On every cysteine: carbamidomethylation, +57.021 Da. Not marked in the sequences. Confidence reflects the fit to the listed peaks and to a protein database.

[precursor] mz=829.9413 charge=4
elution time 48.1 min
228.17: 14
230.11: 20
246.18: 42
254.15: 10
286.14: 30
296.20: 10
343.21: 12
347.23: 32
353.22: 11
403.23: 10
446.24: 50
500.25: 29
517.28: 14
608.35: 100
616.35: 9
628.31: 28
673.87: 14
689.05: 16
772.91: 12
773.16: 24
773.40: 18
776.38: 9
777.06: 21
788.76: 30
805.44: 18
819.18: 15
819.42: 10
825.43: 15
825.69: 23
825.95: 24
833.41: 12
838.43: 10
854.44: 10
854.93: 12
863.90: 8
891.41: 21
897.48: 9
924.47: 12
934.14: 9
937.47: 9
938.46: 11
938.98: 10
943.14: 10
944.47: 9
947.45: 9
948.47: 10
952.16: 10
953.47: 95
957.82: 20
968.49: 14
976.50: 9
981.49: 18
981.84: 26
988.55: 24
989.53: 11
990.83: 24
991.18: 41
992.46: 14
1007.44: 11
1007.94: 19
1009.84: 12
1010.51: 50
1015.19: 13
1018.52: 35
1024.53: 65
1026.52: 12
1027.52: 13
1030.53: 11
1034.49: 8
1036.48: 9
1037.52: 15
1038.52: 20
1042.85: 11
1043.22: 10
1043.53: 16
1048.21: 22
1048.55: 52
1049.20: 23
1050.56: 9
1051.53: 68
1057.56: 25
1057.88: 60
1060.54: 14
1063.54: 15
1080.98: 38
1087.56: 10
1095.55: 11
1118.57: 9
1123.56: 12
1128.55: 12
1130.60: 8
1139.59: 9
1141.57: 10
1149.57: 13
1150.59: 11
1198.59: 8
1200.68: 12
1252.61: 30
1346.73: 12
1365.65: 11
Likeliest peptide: IDRDQPLN(deam)GLELGERPAPEARPGWTTVTVK (98%)
Chemical formula: C145H234N42O47 | Precursor error: +4.5 ppm | Matched intensity: 49% | Measured neutral mass: 3315.736 Da | Stretches of unproven order: I1-D2, R3-D4, P6-L7, L12-E14, P16-E19, A20-R21, G23-T26
Labelled peaks: y2 +VK 246.18, y3 +T 347.23, y8 2+ 446.24, y9 +P 988.55, y11 2+ +AR 608.35, y15 2+ 805.44, y19 3+ 689.05, y22 3+ +GLE 788.76, y28 4+ 772.91, b4 500.25, b5 +Q 628.31, b7 +PL 838.43, b8 +N(deam) 953.47, b9 +G 1010.51, b10 +L 1123.56, b11 +E 1252.61, b14 2+ +LGE 776.38, b15 2+ +R 854.44, b19 2+ 1051.53, b21 3+ +AR 777.06, b26 3+ 957.82, b27 3+ +V 990.83, b28 3+ +T 1024.53, b29 3+ +V 1057.56, y2-H2O 228.17, p-H2O 4+ 825.43, p-NH3 4+ 825.69, LN(deam)G internal 286.14, y28 4+ isotope 773.16, y28 4+ 2nd isotope 773.40, p-NH3 4+ isotope 825.95, b15 2+ isotope 854.93

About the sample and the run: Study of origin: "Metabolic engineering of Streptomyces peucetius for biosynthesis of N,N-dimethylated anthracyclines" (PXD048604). The sample was taken from Streptomyces peucetius subsp. caesius. Proteolysis was carried out with trypsin. The spectra come from Q Exactive HF, and fragmentation was by HCD.